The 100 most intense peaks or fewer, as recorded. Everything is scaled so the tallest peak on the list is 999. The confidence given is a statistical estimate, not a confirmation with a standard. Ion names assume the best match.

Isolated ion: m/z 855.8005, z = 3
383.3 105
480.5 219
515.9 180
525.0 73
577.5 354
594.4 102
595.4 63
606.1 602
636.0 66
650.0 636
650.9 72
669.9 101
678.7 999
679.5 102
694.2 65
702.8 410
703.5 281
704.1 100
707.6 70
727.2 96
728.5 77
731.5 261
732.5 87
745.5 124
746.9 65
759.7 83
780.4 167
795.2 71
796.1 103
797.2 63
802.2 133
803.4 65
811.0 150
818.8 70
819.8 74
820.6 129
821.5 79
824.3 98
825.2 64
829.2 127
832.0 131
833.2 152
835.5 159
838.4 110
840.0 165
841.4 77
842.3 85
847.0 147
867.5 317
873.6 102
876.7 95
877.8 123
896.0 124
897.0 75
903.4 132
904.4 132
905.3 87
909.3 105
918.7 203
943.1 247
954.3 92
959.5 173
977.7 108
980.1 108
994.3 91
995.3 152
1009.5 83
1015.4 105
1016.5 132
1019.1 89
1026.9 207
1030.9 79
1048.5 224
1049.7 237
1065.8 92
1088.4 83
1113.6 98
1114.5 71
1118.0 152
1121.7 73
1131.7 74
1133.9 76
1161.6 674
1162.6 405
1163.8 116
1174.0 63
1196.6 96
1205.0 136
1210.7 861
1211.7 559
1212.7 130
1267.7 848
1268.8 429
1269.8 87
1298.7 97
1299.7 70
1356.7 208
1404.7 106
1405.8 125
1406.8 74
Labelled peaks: 577.5 = b_3, 606.1 = y_11++, 650.0 = b_10++, 678.7 = b_11++, 702.8 = y_13++, 727.2 = b_12++, 731.5 = y_6, 732.5 = y_6 M+1, 745.5 = b_5, 759.7 = y_14++, 795.2 = y_15++, 832.0 = b_14++, 873.6 = b_15-H2O++, 903.4 = y_8, 959.5 = b_7-H2O, 977.7 = b_7, 995.3 = y_19++, 1016.5 = y_9 or b_18++, 1048.5 = b_8, 1065.8 = b_19++, 1113.6 = y_10, 1114.5 = y_10 M+1, 1118.0 = y_21++, 1161.6 = b_9, 1162.6 = b_9 M+1, 1210.7 = y_11, 1211.7 = y_11 M+1, 1267.7 = y_12, 1268.8 = y_12 M+1, 1298.7 = b_10, 1299.7 = b_10 M+1, 1404.7 = y_13
Best candidate: [TMT6plex]-TFVPAMTAIHGPPITAPVVC[Carbamidomethyl]TR, 0.99
Theoretical neutral mass: 2564.3810 Da
Cleavages seen: 12 of 21
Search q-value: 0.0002
From protein: Mediator of RNA polymerase II transcription subunit 15 (MED15, Q96RN5)
Observed mass: 2564.380 Da
Order taken from the database: F2-V3, P4-A5, M6-T7, P13-I14, T15-A16, P17-V19, C20-R22

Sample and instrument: Sample from Homo sapiens. The enzyme used for digestion was trypsin. Instrument: Orbitrap Fusion Lumos, CID. Fragment masses are of low resolution, good to about 0.5 m/z.